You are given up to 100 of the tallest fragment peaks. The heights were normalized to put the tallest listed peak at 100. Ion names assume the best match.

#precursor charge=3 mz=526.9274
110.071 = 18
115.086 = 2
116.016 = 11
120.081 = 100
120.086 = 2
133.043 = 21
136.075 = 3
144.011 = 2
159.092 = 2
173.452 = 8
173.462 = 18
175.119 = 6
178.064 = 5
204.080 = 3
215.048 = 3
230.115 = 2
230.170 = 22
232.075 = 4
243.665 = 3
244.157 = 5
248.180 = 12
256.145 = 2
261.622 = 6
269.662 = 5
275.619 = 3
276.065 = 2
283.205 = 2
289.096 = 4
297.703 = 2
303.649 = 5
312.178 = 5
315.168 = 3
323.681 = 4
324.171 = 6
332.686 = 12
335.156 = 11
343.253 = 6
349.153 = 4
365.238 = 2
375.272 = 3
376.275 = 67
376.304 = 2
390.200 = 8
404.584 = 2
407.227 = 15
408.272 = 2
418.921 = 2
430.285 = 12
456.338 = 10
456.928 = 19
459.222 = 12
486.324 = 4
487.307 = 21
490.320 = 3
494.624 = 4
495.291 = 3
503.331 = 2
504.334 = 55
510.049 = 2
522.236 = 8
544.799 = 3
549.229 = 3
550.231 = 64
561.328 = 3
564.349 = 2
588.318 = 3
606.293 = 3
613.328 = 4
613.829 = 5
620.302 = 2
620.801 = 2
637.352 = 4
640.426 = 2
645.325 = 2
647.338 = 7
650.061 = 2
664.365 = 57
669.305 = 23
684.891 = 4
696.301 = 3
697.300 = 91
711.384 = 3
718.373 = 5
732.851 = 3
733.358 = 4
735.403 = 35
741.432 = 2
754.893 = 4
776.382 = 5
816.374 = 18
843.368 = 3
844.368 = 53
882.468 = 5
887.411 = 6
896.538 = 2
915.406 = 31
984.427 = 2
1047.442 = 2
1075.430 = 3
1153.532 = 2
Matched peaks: 376.275 = y1 +K[+229.1629]; 504.334 = y2 +Q; 664.365 = y3 +C[+57.0215]; 332.686 = y3²⁺; 735.403 = y4 +A; 882.468 = y5 +F; 390.200 = b1 +[+229.1629]-C[+57.0215]; 550.231 = b2 +C[+57.0215]; 697.300 = b3 +F; 844.368 = b4 +F; 915.406 = b5 +A; 1075.430 = b6 +C[+57.0215]; 486.324 = y2-H2O; 487.307 = y2-NH3; 244.157 = y2-NH3²⁺; 647.338 = y3-NH3; 324.171 = y3-NH3²⁺; 718.373 = y4-NH3; 522.236 = a2; 669.305 = a3; 816.374 = a4; 887.411 = a5; 1047.442 = a6; 204.080 = AC[+57.0215]-CO internal; 232.075 = AC[+57.0215] internal; 289.096 = C[+57.0215]Q internal; 120.081 = imm(F); 133.043 = imm(C(cam)); 230.170 = tag ion
Match: [+229.1629]-C[+57.0215]C[+57.0215]FFAC[+57.0215]QK[+229.1629], probability 0.99
Modified residues: a TMT 6/10/11-plex tag on the N-terminus, carbamidomethylation on C1, carbamidomethylation on C2, carbamidomethylation on C6 and a TMT 6/10/11-plex tag on K8; Calculated mass: 1577.7559 Da; Explained intensity: 69%; Backbone bonds with an ion: 7 of 7; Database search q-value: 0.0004; Source protein: WAP four-disulfide core domain protein 8 (WFDC8, Q8IUA0); Organism: Homo sapiens; Residues whose order the peaks leave open: none

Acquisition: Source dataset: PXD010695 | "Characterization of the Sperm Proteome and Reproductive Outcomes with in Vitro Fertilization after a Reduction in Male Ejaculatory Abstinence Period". The origin of the sample is Homo sapiens. Conditions of this sample: material: sperm from semen; clinical group: normal. Protein digestion was performed with trypsin. Mass spectrometer Orbitrap Fusion, fragmentation HCD.